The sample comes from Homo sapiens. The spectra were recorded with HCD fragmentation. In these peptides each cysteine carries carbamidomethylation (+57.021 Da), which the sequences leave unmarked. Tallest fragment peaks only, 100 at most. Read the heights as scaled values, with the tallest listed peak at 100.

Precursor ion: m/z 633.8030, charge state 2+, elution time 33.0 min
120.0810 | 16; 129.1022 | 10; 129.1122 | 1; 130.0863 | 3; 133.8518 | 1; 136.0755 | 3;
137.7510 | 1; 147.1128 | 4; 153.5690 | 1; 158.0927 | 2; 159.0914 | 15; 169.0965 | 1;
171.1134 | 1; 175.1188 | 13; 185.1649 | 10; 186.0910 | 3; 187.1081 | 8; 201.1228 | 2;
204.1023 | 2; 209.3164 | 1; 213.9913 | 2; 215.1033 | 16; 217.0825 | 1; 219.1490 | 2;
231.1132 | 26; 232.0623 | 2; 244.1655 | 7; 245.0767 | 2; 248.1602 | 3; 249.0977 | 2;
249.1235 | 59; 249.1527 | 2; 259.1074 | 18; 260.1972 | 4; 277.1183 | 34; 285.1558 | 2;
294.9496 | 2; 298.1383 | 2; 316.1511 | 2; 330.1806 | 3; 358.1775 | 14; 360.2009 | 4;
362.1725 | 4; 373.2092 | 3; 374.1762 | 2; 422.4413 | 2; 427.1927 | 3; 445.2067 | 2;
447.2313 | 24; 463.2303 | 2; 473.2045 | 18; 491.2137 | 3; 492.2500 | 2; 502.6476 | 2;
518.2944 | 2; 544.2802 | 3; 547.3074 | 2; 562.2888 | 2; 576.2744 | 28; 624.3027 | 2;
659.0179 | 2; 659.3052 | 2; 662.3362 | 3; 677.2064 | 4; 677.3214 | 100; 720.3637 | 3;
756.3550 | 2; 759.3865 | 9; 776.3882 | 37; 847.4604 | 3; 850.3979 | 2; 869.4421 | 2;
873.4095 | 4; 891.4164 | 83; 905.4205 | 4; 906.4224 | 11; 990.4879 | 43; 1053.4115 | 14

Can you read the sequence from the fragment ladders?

The 2+ precursor at m/z 633.8030 corresponds to a neutral mass of 1265.591 Da.

The y ions, taken from the C-terminus, build up from water plus a proton (19.018):
y1 175.1188: +156.1010 = R
y3 360.2009: +185.0821 = a mass that would fit A + N, or G + Q
y4 447.2313: +87.0304 = S
y5 576.2744: +129.0431 = E
y6 677.3214: +101.0470 = T
y7 776.3882: +99.0668 = V
y8 891.4164: +115.0282 = D
y9 990.4879: +99.0715 = V
Remaining mass between the last y ion and MH+: 276.11 = a mass that would fit E + F

For the b series, read from the N-terminus and start from a proton (1.007):
b2 277.1183: +276.1110 = a mass that would fit E + F
b4 491.2137: +214.0954 = a mass that would fit D + V

Combined: <276.1110>VDVTES<185.0821>R. These steps give only the mass of each gap.

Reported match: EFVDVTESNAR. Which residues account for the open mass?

- EF: calculated 276.111, observed 276.1110
- NA: calculated 185.080, observed 185.0821
Peptide mass: 1265.589 Da (calculated).

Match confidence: 0.99
Peak labels:
  120.08 immonium F
  129.11 immonium R
  158.09 y1-NH3
  175.12 y1
  187.11 int VD-CO
  201.12 int VT
  215.10 int VD
  217.08 int ES
  249.12 a2
  259.11 b2-H2O
  277.12 b2
  298.14 int DVT-H2O
  316.15 int DVT
  358.18 b3-H2O
  360.20 y3
  362.17 int FVD
  447.23 y4
  473.20 b4-H2O
  491.21 b4
  576.27 y5
  659.31 y6-H2O
  677.32 y6
  776.39 y7
  873.41 y8-H2O
  891.42 y8
  990.49 y9